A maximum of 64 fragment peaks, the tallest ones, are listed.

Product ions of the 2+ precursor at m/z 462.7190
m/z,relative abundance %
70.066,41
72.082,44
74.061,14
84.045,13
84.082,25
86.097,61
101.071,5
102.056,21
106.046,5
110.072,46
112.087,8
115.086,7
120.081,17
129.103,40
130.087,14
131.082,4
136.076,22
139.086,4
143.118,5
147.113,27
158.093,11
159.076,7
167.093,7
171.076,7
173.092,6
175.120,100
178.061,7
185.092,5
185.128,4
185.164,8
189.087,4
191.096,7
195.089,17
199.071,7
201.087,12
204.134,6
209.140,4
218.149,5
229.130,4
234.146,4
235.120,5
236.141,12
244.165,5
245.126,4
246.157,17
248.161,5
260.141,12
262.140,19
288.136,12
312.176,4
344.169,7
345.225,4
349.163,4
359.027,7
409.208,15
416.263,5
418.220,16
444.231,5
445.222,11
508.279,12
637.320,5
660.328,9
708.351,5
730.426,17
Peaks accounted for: 147.113 = y1 +K | 262.140 = y2 +D | 409.208 = y3 +F | 508.279 = y4 +V | 637.320 = y5 +E | 708.351 = y6 +A | 129.103 = y1-18 | 130.087 = y1-17 | 199.071 = b2-18 | 102.056 = a1 | 189.087 = a2 | 72.082 = imm. V | 84.045 = imm. E-18 | 84.082 = imm. K-17 | 120.081 = imm. F
Best match: ESAEVFDK (confidence 99%)
Modified residues: none
Elemental formula: C40H61N9O16
Monoisotopic mass: 923.4236 Da
Share of listed intensity explained: 30%
Bonds covered: 6 of 7
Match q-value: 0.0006
Neutral mass: 923.423 Da
Stretches of unproven order: E1-S2

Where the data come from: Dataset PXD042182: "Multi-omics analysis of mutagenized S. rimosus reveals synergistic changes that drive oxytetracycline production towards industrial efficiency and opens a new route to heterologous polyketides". Biological source: Streptomyces rimosus subsp. rimosus. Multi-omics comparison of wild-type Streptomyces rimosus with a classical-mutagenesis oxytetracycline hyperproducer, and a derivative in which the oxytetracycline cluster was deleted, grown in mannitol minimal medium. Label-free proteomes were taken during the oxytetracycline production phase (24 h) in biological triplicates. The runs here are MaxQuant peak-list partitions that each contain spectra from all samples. Experimental condition: material: cells. Protease for the digest: trypsin. Acquisition was done on Q Exactive HF. Charge deconvolution was applied to those fragments whose charge was readable.